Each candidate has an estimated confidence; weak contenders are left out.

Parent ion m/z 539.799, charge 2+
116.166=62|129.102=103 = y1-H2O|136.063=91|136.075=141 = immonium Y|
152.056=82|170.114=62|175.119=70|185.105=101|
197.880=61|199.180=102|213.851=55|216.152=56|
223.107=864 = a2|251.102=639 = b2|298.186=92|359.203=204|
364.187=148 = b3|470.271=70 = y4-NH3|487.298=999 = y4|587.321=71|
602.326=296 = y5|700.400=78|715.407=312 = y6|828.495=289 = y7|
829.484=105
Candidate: SYLLDPSRK
Probability: 0.99
Molecular formula: C48H79N13O15
Intensity explained: 75%
Residues the ladder does not order: S1-Y2, P6-K9

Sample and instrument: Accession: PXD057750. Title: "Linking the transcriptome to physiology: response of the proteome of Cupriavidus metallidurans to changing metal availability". The sample is from Cupriavidus metallidurans CH34. Cupriavidus metallidurans CH34 and its plasmid-free derivative AE104 were challenged with a toxic metal mix or starved of metals with EDTA and compared with untreated controls. Label-free bottom-up proteomics measured the proteome changes after 3 hours (1.5 cell duplications), in soluble and membrane fractions. The sample: medium: Tris-buffered mineral salt medium with sodium gluconate. Digest: trypsin. Instrument = Orbitrap Exploris 480; fragmentation = HCD.